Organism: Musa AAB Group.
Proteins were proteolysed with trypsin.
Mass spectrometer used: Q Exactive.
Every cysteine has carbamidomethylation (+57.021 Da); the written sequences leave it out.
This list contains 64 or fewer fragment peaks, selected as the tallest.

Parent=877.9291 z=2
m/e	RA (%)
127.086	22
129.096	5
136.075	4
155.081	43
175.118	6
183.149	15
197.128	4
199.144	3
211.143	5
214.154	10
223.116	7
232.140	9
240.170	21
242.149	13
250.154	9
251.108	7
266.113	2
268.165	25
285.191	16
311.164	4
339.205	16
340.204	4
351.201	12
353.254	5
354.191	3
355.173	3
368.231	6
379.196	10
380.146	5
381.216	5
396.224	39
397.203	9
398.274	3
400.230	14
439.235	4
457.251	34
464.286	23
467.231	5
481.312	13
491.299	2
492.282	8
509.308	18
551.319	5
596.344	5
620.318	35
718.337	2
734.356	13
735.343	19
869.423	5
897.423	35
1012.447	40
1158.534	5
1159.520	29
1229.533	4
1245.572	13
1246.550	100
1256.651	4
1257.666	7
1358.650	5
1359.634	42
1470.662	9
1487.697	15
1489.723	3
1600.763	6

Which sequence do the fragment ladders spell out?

The precursor at m/z 877.9291 with charge 2+ has a neutral mass of 1753.844 Da.

In the y series, reading runs from the C-terminus and begins at water plus a proton (19.018):
y1 175.118: +156.100 = R
y2 232.140: +57.022 = G
y4 400.230: +168.090 = tentatively A + P, order unknown
y5 457.251: +57.021 = G
y6 620.318: +163.067 = Y
y7 734.356: +114.038 = N
y8 897.423: +163.067 = Y
y9 1012.447: +115.024 = maybe D
y10 1159.520: +147.073 = F
y11 1246.550: +87.030 = S
y12 1359.634: +113.084 = L/I
y13 1487.697: +128.063 = Q
y14 1600.763: +113.066 = L/I
Between the last y ion and the whole peptide (MH+): 154.09 = tentatively G + P, order unknown

b series, N-terminal residue first, counted from a proton (1.007):
b2 155.081: +154.074 = tentatively G + P, order unknown
b3 268.165: +113.084 = L/I
b4 396.224: +128.059 = Q
b5 509.308: +113.084 = L/I
b6 596.344: +87.036 = S

Putting the steps together: [gap 154.074]LQLSF[gap 115.024]YNYG[gap 168.090]GR. This is not a full sequence. Leu and Ile weigh the same, so both are written L.

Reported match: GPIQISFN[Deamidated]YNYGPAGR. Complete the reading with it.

GP accounts for the 154.074 gap (calc. 154.074).
N[Deamidated] accounts for the 115.024 gap (calc. 115.027).
PA accounts for the 168.090 gap (calc. 168.090).
The whole peptide comes to 1753.842 Da, against 1753.844 measured.

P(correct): 0.99
Peak labels:
a2+ 127.09
imm Y 136.08
b2+ 155.08
y1+ 175.12
internal PI-CO 183.15
internal PI 211.14
internal IQ-CO 214.15
y2+ 232.14
a3+ 240.17
internal IQ 242.15
b3-H2O+ 250.15
b3+ 268.17
internal PIQ 339.21
a4+ 368.23
b4-NH3+ 379.20
b4+ 396.22
y4+ 400.23
y5+ 457.25
a5+ 481.31
b5-H2O+ 491.30
b5-NH3+ 492.28
b5+ 509.31
b6+ 596.34
y6+ 620.32
y7+ 734.36
y13-H2O++ 735.34
precursor-NH3++ 869.42
y8+ 897.42
y9+ 1012.45
y10+ 1159.52
y11-NH3+ 1229.53
y11+ 1246.55
y12+ 1359.63
y13-NH3+ 1470.66
y13+ 1487.70
y14+ 1600.76